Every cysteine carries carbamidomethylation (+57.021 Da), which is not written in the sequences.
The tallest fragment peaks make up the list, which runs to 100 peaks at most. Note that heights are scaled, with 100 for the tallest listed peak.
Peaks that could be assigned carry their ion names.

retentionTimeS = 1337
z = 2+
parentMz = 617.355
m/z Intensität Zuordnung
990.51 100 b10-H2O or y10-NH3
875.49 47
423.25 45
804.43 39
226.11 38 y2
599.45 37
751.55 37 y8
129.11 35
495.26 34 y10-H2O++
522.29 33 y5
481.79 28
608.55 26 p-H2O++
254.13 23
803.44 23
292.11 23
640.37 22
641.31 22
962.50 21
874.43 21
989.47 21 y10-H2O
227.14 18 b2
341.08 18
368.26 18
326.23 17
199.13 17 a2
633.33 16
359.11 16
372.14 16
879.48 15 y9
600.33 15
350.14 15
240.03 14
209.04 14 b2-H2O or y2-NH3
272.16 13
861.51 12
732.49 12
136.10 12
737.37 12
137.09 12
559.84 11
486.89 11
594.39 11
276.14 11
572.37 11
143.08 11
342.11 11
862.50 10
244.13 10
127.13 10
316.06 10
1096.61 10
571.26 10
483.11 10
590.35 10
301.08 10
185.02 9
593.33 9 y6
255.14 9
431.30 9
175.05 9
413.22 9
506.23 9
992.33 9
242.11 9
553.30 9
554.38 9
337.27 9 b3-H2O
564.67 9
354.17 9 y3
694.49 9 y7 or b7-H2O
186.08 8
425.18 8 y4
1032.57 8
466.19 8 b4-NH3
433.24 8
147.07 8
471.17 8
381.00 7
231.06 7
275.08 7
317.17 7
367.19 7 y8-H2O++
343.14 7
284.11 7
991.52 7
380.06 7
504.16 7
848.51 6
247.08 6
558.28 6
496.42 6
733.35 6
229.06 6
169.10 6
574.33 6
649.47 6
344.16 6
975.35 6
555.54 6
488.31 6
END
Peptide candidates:
1) LLQQGTAPAQAK[+8.0142] (firm)
Modified residues: a heavy SILAC label on K12; Elemental formula: C47[13C]6H92N14[15N]2O17; Monoisotopic mass: 1232.6968 Da; Matched intensity: 28%; Backbone bonds with an ion: 8 of 11; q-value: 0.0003; Source protein: Transcriptional repressor p66-alpha (GATAD2A, Q86YP4); Position in protein: 476-487; Taxon: Homo sapiens; Neutral mass: 1232.695 Da; Residues the ladder does not order: G5-T6, A11-K12

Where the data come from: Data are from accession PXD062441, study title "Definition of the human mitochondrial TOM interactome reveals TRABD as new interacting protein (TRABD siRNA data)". This one is from Homo sapiens. The study maps the human mitochondrial TOM complex interactome and identifies TRABD as a new interactor. In this dataset, HEK293 cells were treated with TRABD siRNA or non-targeting siRNA, SILAC labelled, and lysates were mixed to measure the effect of TRABD knockdown on the cellular proteome, in four biological replicates with a label switch. Recorded for this sample: strain: HEK293 Flp-In T-REx; material: whole cell lysate; medium: SILAC DMEM high glucose with 10% dialyzed FBS; time: 72 h after siRNA transfection; silac mix: TRABD siRNA versus non-targeting siRNA. Protein cleavage by trypsin. Setup: Orbitrap Ascend, HCD. Fragments were measured at unit resolution, so match them within 0.5 m/z.